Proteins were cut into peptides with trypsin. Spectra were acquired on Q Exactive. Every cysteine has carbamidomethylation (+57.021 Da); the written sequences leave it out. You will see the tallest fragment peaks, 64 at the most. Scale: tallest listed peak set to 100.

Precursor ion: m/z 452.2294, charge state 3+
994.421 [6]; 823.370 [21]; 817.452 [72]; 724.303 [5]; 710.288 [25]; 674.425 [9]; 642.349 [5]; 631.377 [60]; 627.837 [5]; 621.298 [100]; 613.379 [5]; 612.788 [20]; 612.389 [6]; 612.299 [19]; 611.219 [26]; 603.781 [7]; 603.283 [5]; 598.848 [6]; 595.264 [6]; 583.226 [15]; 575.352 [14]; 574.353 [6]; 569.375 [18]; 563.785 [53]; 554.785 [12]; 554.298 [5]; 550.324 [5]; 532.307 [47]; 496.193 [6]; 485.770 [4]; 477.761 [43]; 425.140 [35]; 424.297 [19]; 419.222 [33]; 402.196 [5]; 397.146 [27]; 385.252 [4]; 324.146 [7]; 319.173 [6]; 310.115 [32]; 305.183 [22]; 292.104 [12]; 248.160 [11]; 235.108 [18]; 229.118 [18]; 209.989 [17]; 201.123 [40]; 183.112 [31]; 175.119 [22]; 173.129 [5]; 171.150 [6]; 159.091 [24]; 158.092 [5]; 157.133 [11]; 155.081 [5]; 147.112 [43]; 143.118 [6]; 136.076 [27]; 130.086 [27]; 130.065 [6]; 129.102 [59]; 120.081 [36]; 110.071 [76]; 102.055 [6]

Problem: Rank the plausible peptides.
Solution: LDGDHWVLNGTK [very high]

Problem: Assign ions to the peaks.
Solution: y1 = 147.11 | y2 = 248.16 | y3 = 305.18 | y4 = 419.22 | y5 = 532.31 | y6 = 631.38 | y7 = 817.45 | y8^2+ = 477.76 | y10^2+ = 563.79 | y11^2+ = 621.30 | b2 = 229.12 | b6 = 724.30 | b7 = 823.37 | y1-H2O = 129.10 | y1-NH3 = 130.09 | y4-NH3 = 402.20 | y11-NH3^2+ = 612.79 | a2 = 201.12 | int. GDH = 310.12 | int. HW = 324.15 | int. DGDH = 425.14 | int. GDHW = 496.19 | immonium H = 110.07 | immonium W = 159.09

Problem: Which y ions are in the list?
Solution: y1, y2, y3, y4, y5, y6, y7, y8, y10 and y11.

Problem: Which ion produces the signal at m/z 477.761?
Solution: m/z 477.761 is due to y8^2+, that is, the last 8 residues (HWVLNGTK), charge 2+.

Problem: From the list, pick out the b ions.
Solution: b2, b6 and b7.